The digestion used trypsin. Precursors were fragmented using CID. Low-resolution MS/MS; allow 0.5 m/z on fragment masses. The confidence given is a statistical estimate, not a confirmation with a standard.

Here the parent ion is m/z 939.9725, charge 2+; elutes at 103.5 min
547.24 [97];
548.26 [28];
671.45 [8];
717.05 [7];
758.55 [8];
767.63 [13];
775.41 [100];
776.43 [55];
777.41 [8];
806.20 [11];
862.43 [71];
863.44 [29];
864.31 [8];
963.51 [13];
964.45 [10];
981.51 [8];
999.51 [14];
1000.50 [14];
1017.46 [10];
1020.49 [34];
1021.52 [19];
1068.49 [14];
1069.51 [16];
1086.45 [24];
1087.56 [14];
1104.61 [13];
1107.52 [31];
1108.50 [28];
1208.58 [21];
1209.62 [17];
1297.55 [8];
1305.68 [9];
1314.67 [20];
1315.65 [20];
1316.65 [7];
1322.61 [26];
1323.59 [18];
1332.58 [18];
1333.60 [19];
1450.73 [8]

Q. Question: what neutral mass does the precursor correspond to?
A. Applying (m/z − 1.00728) × 2 yields 1877.930 Da.

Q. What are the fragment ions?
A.
775.41 y6
547.24 y4
862.43 y7
776.43 y6+i
1020.49 y9
1107.52 y10
863.44 y7+i
548.26 y4+i
1322.61 y12
1086.45 b11-H2O
1208.58 y11
1314.67 b13-H2O
1021.52 y9+i
1323.59 y12+i
1332.58 b13
1209.62 y11+i
1000.50 b10-NH3
999.51 b10-H2O
1104.61 b11
963.51 y8
1017.46 b10
1305.68 y12-NH3
1450.73 y13
671.45 b6
717.05 y13-H2O²⁺

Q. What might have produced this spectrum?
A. ITLTQNTSGTSPMPQFR
Match confidence: 0.99